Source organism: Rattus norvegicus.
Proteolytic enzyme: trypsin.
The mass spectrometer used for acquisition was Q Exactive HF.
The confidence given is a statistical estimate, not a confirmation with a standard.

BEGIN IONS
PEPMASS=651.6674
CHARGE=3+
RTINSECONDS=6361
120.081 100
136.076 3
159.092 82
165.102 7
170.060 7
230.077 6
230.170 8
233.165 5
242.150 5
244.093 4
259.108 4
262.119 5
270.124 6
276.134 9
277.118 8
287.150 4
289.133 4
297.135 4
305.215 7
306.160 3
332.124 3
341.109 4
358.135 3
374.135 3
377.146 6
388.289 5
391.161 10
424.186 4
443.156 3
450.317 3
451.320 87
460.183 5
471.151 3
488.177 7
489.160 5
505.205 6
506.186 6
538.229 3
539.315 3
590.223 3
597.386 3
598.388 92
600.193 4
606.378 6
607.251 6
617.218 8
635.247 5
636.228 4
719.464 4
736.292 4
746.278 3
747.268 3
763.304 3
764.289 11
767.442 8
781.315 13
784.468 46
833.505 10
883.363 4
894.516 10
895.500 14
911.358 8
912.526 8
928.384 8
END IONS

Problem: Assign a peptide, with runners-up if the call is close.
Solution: FQDNFEFIQWFK(tmtpro)
Posterior probability: 99%
Could also be: -

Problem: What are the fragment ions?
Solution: 120.081 = F immonium; 159.092 = W immonium; 230.077 = DN internal; 242.150 = IQ internal; 244.093 = QD internal; 259.108 = b2-NH3; 262.119 = NF internal; 276.134 = b2; 277.118 = FE internal; 305.215 = cleaved tag; 358.135 = QDN internal; 374.135 = b3-NH3; 377.146 = DNF internal; 391.161 = b3; 424.186 = FEF internal; 451.320 = y1; 488.177 = b4-NH3; 505.205 = b4; 506.186 = DNFE internal; 538.229 = NFEF internal; 598.388 = y2; 635.247 = b5-NH3; 763.304 = b6-H2O; 764.289 = b6-NH3; 767.442 = y3-NH3; 781.315 = b6; 784.468 = y3; 894.516 = y4-H2O; 895.500 = y4-NH3; 911.358 = b7-NH3; 912.526 = y4; 928.384 = b7